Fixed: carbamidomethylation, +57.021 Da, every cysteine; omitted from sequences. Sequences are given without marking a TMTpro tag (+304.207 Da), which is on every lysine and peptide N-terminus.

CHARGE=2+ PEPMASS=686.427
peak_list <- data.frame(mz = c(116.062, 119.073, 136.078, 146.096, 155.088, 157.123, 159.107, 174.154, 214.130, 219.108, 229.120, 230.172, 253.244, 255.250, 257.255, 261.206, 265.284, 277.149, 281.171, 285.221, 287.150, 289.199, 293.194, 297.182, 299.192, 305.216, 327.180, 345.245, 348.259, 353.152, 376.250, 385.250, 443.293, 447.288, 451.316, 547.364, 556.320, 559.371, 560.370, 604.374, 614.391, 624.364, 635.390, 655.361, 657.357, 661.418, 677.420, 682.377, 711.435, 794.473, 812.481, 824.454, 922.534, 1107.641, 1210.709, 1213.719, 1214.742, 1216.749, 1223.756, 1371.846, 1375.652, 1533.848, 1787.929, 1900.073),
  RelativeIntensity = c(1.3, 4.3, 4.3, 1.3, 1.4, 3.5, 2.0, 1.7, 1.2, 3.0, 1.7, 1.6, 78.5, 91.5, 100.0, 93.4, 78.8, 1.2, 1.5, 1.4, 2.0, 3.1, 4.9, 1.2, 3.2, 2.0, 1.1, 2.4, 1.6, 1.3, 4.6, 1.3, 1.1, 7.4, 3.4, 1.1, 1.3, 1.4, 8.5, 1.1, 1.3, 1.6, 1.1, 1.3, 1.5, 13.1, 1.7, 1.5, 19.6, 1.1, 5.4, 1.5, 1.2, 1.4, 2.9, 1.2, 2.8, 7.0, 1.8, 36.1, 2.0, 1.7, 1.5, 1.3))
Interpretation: AAITPYK
Certainty: 90%
Mods: only the fixed ones
Formula: C52[13C]14H108N10[15N]4O16
Monoisotopic mass: 1370.8419 Da
Explained intensity: 17%
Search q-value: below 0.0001
Precursor neutral mass: 1370.839 Da
Fragment ions: 136.078 [imm Y] | 305.216 [intact tag] | 348.259 [a1] | 376.250 [b1] | 447.288 [b2] | 451.316 [y1] | 560.370 [b3] | 661.418 [b4] | 677.420 [prec-H2O^2] | 711.435 [y3] | 794.473 [y4-H2O] | 812.481 [y4] | 1371.846 [prec]

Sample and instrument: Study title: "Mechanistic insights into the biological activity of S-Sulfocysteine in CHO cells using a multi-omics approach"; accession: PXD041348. The sample was sourced from Cricetulus griseus. Sample details: run type: fraction series; strain: CHO-K1 GS; material: cells; extract: tryptic peptides, high pH reversed-phase fraction; fraction: fraction 4. Digestion protease: trypsin. The mass spectrometer used for acquisition was timsTOF Pro.